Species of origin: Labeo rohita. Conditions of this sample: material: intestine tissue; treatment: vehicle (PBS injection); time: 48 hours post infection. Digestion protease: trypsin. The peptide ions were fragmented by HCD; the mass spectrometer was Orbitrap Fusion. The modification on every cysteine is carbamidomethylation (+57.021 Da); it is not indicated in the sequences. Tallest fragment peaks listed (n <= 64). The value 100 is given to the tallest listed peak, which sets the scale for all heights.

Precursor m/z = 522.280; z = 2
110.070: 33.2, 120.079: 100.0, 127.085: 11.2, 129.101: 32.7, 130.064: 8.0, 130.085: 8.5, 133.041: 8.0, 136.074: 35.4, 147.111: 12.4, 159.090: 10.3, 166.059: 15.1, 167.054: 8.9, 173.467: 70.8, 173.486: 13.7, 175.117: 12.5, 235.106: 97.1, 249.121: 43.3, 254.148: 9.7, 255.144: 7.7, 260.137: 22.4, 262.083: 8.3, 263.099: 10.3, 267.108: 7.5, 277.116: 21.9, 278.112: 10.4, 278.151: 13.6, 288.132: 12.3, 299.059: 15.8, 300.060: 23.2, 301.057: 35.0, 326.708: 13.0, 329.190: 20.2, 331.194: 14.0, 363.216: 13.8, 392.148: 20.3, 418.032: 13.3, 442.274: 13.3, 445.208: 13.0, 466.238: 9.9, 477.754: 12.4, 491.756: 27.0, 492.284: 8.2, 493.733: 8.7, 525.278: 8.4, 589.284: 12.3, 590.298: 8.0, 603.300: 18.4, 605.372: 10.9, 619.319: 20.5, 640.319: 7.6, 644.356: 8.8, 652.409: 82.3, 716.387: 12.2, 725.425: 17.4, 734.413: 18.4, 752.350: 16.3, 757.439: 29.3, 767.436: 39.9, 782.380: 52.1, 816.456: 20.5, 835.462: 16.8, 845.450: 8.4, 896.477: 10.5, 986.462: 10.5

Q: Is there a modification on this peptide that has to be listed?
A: Nope.

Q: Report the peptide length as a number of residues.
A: The peptide has 9 residues.

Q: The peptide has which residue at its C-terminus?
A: It is arginine (R).

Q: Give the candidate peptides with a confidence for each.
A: FEDPLLGPR (very high)

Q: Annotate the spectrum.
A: [(120.079, "imm F"), (175.117, "y1+"), (249.121, "a2+"), (255.144, "y2-NH3+"), (277.116, "b2+"), (326.708, "y6++"), (329.190, "y3+"), (442.274, "y4+"), (652.409, "y6+"), (767.436, "y7+"), (896.477, "y8+")]

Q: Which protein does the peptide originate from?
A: Leucine--tRNA ligase, cytoplasmic (ROHU_005649, A0A498N4V8), residues 1042 to 1050.

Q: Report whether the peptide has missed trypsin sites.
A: Missed cleavages: none.